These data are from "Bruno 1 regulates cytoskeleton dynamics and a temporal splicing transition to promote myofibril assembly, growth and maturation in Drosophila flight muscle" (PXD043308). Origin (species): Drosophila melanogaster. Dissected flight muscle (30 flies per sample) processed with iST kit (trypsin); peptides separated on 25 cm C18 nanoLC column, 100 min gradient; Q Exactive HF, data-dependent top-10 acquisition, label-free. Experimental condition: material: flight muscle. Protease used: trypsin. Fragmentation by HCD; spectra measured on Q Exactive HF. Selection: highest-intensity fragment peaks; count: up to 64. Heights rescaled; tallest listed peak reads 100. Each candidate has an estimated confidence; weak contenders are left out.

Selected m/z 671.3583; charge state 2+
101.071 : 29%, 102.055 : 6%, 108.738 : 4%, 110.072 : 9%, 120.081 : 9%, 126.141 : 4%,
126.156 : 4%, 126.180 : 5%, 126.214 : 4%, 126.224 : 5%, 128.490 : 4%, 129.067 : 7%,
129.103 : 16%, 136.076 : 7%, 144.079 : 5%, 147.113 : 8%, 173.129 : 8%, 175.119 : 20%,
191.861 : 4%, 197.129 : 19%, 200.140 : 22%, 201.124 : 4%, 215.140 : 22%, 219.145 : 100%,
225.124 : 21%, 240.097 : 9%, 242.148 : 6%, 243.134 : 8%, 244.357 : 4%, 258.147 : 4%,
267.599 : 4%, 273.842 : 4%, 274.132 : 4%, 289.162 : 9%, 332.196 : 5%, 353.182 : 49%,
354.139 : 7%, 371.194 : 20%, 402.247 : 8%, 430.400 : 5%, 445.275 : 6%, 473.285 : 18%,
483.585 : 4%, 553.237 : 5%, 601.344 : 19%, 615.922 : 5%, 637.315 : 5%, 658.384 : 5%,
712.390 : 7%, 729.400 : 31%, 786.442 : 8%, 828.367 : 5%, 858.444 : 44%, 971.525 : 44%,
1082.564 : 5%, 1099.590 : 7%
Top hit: ELQLEQQALNR, 99%
Share of listed intensity explained: 51%; Bond coverage: 9 of 10; Measured neutral mass: 1340.702 Da
Peak annotations: y_1 at 175.12 | y_2 at 289.16 | y_3 at 402.25 | y_4 at 473.29 | y_5 at 601.34 | y_6 at 729.40 | y_7 at 858.44 | y_8 at 971.53 | y_9 at 1099.59 | b_2 at 243.13 | b_3 at 371.19 | y_9-NH3 at 1082.56 | b_2-H2O at 225.12 | b_3-H2O at 353.18 | a_1 at 102.06 | a_2 at 215.14 | int LQ at 242.15 | imm. Q at 101.07